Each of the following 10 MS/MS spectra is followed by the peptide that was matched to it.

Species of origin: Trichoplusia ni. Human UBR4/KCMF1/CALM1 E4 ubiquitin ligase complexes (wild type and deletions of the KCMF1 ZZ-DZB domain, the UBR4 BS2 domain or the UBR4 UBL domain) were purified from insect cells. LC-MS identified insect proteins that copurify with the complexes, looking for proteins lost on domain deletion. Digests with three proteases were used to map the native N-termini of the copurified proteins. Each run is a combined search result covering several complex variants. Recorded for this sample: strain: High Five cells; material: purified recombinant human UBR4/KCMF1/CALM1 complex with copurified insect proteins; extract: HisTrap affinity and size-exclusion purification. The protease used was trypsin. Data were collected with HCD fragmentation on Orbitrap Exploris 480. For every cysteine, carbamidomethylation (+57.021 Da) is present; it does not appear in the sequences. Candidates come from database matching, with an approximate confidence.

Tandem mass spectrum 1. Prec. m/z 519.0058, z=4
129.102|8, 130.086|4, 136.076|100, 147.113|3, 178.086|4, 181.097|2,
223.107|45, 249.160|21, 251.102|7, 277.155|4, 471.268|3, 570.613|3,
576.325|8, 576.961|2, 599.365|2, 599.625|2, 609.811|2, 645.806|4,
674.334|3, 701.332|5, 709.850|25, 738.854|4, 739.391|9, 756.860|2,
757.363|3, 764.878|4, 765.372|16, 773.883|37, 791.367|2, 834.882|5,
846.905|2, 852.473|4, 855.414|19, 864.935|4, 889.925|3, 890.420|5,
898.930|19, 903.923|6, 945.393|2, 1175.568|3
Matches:
* LYSYQSRYCLYSRWK (99%)
Modified residues: only the fixed ones
Chemical formula: C96H137N25O25S
Precursor mass error: +0.1 ppm
Intensity explained: 86%
Source protein: THO complex subunit 2 (LOC113508377, A0A7E5X1X0)
Organism: Trichoplusia ni
Ion assignments:
  129.102 y1-H2O
  130.086 y1-NH3
  136.076 imm(Y)
  147.113 y1
  223.107 int YS-CO
  249.160 a2
  251.102 int YS
  277.155 b2
  570.613 y12³⁺
  576.325 y4
  599.625 y13³⁺
  709.850 y10²⁺
  739.391 y5
  764.878 y11-H2O²⁺
  765.372 y11-NH3²⁺
  773.883 y11²⁺
  846.905 y12-NH3²⁺
  852.473 y6
  855.414 y12²⁺
  889.925 y13-H2O²⁺
  890.420 y13-NH3²⁺
  898.930 y13²⁺
  1175.568 y8

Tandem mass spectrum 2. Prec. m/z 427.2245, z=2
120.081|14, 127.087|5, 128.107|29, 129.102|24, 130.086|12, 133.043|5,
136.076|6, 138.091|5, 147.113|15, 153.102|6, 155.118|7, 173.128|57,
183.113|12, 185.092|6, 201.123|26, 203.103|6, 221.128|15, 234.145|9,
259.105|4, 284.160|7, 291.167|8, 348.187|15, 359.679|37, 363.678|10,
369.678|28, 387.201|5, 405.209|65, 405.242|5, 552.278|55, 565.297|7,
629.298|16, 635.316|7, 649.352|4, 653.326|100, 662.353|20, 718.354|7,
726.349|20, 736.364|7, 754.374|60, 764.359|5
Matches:
* VTTFGGGSK (99%)
Modified residues: none
Chemical formula: C37H60N10O13
Precursor mass error: +0.4 ppm
Intensity explained: 68%
Source protein: LOW QUALITY PROTEIN: baculoviral IAP repeat-containing protein 6-like (LOC113492500, A0A7E5VBV7)
Organism: Trichoplusia ni
Ion assignments:
  120.081 imm(F)
  129.102 y1-H2O
  130.086 y1-NH3
  147.113 y1
  173.128 a2
  183.113 b2-H2O
  185.092 int TT-H2O
  201.123 b2
  203.103 int TT
  234.145 y2
  259.105 int GGGS
  284.160 b3-H2O
  291.167 y3
  348.187 y4
  387.201 y5-H2O
  405.209 y5
  552.278 y6
  635.316 y7-H2O
  653.326 y7
  736.364 y8-H2O
  754.374 y8

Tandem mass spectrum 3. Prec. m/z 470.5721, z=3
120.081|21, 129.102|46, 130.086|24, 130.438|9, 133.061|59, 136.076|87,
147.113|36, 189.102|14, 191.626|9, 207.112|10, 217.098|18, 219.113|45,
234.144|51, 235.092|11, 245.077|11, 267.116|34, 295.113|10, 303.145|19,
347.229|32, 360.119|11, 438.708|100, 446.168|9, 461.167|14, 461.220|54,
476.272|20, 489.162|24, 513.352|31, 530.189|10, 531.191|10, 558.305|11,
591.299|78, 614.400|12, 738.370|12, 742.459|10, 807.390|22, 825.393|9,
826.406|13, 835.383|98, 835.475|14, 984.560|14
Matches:
* YMMNQQTPLRK (99%)
Modified residues: none
Chemical formula: C60H100N18O17S2
Precursor mass error: -0.7 ppm
Intensity explained: 28%
Source protein: Protein purity of essence (LOC113494523, A0A7E5VK81)
Organism: Trichoplusia ni
Ion assignments:
  129.102 y1-H2O
  130.086 y1-NH3
  136.076 imm(Y)
  147.113 y1
  267.116 a2
  295.113 b2
  513.352 y4
  558.305 y9²⁺
  614.400 y5
  742.459 y6
  984.560 y8

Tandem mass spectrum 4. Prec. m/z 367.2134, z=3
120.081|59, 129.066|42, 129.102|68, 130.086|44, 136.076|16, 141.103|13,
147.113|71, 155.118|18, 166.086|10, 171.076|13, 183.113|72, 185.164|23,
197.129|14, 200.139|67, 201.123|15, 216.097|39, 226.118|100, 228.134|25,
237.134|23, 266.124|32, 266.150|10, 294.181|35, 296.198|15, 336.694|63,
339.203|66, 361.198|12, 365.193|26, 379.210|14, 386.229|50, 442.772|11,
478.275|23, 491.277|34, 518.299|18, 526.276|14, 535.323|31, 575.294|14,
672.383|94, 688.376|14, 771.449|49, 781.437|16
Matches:
* TNIVHQLFK (99%)
Modified residues: none
Chemical formula: C51H82N14O13
Precursor mass error: -0.2 ppm
Intensity explained: 65%
Source protein: Uncharacterized protein LOC113498449 (LOC113498449, A0A7E5W0W7)
Organism: Trichoplusia ni
Ion assignments:
  120.081 imm(F)
  129.102 y1-H2O
  130.086 y1-NH3
  147.113 y1
  200.139 int NI-CO
  216.097 b2
  228.134 int NI
  237.134 int VH
  266.124 int HQ
  294.181 y2
  336.694 y5²⁺
  365.193 int VHQ
  379.210 int HQL
  386.229 y6²⁺
  442.772 y7²⁺
  478.275 int IVHQ
  491.277 y8-NH3²⁺
  518.299 y4-NH3
  526.276 int HQLF
  535.323 y4
  672.383 y5
  771.449 y6

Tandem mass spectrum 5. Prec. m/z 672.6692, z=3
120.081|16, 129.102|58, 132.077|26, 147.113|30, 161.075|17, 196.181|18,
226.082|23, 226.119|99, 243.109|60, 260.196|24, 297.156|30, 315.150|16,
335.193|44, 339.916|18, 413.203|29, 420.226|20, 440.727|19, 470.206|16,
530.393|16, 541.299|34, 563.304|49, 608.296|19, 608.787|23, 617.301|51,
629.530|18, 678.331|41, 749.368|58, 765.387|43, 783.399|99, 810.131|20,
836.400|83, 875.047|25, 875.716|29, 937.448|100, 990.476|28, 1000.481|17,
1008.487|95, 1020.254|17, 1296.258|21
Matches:
* NQKPDLSPQATSADLDTSK (99%)
Modified residues: none
Chemical formula: C83H138N24O34
Precursor mass error: +2.5 ppm
Intensity explained: 75%
Source protein: Constitutive coactivator of PPAR-gamma-like protein 1 isoform X1 (LOC113502610, A0A7E5WH63)
Organism: Trichoplusia ni
Ion assignments:
  129.102 y1-H2O
  147.113 y1
  226.082 b2-NH3
  226.119 b4-NH3²⁺
  243.109 b2
  297.156 int PQA
  335.193 y3
  413.203 int PDLS
  440.727 b8²⁺
  563.304 y5
  608.296 y12-H2O²⁺
  608.787 y12-NH3²⁺
  617.301 y12²⁺
  678.331 y6
  749.368 y7
  765.387 b7-H2O
  783.399 b7
  836.400 y8
  937.448 y9
  990.476 y10-H2O
  1008.487 y10

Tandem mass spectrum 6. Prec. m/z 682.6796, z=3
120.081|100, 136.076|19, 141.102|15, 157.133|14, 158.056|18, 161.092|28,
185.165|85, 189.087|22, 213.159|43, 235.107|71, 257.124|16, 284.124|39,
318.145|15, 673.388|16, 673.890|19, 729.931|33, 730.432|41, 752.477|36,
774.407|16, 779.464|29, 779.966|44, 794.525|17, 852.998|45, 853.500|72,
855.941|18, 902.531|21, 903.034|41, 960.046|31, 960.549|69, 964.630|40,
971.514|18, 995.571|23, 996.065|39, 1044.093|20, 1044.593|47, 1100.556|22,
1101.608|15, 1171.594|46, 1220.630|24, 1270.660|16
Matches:
* TSFYDVIDEMTQTRIVK (90%)
Modified residues: none
Chemical formula: C90H144N22O30S
Precursor mass error: +1.5 ppm
Intensity explained: 18%
Source protein: Uncharacterized protein LOC113501131 (LOC113501131, A0A7E5WC35)
Organism: Trichoplusia ni
Ion assignments:
  120.081 imm(F)
  136.076 imm(Y)
  161.092 a2
  189.087 b2
  318.145 b3-H2O
  774.407 y13²⁺
  855.941 y14²⁺
  1220.630 y10

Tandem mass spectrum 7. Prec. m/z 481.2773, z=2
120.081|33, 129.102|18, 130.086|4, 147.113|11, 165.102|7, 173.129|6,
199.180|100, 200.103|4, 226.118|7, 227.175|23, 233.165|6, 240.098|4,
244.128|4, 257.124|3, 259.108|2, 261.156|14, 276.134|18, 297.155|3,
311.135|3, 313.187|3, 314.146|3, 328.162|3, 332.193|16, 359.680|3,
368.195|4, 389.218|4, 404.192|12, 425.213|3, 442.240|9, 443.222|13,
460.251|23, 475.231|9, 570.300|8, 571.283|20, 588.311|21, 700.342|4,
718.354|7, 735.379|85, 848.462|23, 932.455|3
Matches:
* LLFQQANK (99%)
Modified residues: none
Chemical formula: C44H72N12O12
Precursor mass error: +0.8 ppm
Intensity explained: 89%
Source protein: ATPase family AAA domain-containing protein 2-like isoform X1 (LOC113497829, A0A7E5VYJ1)
Organism: Trichoplusia ni
Ion assignments:
  120.081 imm(F)
  129.102 y1-H2O
  130.086 y1-NH3
  147.113 y1
  199.180 a2
  200.103 int QA
  227.175 b2
  244.128 y2-NH3
  257.124 int QQ
  261.156 y2
  276.134 int FQ
  314.146 int QAN
  328.162 int QQA
  332.193 y3
  359.680 y6-NH3²⁺
  368.195 y6²⁺
  389.218 int LFQ
  404.192 int FQQ
  442.240 y4-H2O
  443.222 y4-NH3
  460.251 y4
  475.231 int FQQA
  571.283 y5-NH3
  588.311 y5
  718.354 y6-NH3
  735.379 y6
  848.462 y7

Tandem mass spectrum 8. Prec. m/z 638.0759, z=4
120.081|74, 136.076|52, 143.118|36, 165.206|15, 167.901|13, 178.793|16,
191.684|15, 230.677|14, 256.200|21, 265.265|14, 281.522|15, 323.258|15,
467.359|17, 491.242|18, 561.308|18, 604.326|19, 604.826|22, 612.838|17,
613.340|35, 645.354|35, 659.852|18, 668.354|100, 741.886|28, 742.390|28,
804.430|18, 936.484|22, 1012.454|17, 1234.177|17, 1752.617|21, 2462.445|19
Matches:
* DVSHSALRDLLQFMYQGEVNVK (90%)
Modified residues: none
Chemical formula: C112H177N31O35S
Precursor mass error: +0.0 ppm
Intensity explained: 54%
Source protein: Protein tramtrack, beta isoform-like isoform X9 (LOC113508048, A0A7E5X0X9)
Organism: Trichoplusia ni
Ion assignments:
  120.081 imm(F)
  136.076 imm(Y)
  491.242 b9²⁺
  604.326 b11²⁺
  604.826 b11²⁺+i
  645.354 y6
  659.852 b12-NH3²⁺
  668.354 b12²⁺
  741.886 b13²⁺
  742.390 b13²⁺+i
  936.484 y8

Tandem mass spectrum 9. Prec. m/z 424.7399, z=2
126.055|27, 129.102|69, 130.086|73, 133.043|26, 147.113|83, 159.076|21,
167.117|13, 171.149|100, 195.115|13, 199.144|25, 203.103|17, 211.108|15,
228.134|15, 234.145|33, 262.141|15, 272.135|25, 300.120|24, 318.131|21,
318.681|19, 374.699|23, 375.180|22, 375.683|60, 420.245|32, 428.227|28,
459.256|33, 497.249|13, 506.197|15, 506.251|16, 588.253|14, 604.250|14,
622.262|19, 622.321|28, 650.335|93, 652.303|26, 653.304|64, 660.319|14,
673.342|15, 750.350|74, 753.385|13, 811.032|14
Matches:
* VVTESVSK (90%)
Modified residues: none
Chemical formula: C36H65N9O14
Precursor mass error: +0.2 ppm
Intensity explained: 44%
Source protein: Protein ELYS isoform X1 (LOC113497343, A0A7E5VWF4)
Organism: Trichoplusia ni
Ion assignments:
  129.102 y1-H2O
  130.086 y1-NH3
  147.113 y1
  171.149 a2
  199.144 b2
  234.145 y2
  300.120 int TES-H2O
  318.131 int TES
  420.245 y4
  650.335 y6

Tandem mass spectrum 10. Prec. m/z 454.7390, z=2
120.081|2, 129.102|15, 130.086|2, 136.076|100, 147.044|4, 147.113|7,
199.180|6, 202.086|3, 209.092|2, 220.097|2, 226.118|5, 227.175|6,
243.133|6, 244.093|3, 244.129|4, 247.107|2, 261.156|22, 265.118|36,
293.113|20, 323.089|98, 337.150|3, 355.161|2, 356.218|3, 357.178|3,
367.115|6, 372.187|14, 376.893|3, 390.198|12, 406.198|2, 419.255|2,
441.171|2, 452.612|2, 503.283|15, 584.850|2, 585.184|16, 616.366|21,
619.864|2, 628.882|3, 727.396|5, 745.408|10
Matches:
* YEIIENK (99%)
Modified residues: none
Chemical formula: C41H65N9O14
Precursor mass error: -1.8 ppm
Intensity explained: 66%
Source protein: Saccharopine dehydrogenase-like oxidoreductase (LOC113496382, A0A7E5VSQ4)
Organism: Trichoplusia ni
Ion assignments:
  129.102 y1-H2O
  130.086 y1-NH3
  136.076 imm(Y)
  147.113 y1
  199.180 int II-CO
  227.175 int II
  243.133 int EI
  244.093 int EN
  244.129 y2-NH3
  261.156 y2
  265.118 a2
  293.113 b2
  356.218 int EII
  357.178 int IEN
  372.187 y3-H2O
  390.198 y3
  406.198 b3
  503.283 y4
  616.366 y5
  727.396 y6-H2O
  745.408 y6